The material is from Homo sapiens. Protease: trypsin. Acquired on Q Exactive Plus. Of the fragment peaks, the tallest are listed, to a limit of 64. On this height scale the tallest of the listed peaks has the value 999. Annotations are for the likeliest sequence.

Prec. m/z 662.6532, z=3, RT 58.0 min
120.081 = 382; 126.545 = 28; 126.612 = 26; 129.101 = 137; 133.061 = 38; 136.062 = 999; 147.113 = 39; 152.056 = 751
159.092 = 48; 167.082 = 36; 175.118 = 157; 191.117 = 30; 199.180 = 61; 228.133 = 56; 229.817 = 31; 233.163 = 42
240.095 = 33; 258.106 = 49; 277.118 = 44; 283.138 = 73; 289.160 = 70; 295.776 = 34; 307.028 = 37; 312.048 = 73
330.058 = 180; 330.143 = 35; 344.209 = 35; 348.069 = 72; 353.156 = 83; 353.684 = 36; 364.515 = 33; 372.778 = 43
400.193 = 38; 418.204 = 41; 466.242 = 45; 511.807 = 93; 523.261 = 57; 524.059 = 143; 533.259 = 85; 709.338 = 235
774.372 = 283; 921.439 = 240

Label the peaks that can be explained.
175.12 y1, 289.16 y2, 418.20 y3, 774.37 y6, 921.44 y7, 353.16 b3, 466.24 b4, 523.26 b5, 709.34 b6, 533.26 b9(2+), 400.19 y3-18, 120.08 Imm-F, 159.09 Imm-W

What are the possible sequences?
TNHIGWVQEFLNEENR
Confidence: 0.99

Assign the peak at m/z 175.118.
At m/z 175.118 the ion is y1, which denotes the last residue (R), charge 1+.

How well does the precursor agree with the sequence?
Since the calculated m/z is 662.6537, the error works out to -0.7 ppm.

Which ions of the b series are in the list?
b3, b4, b5, b6 and b9.

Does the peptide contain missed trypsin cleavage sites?
No, none.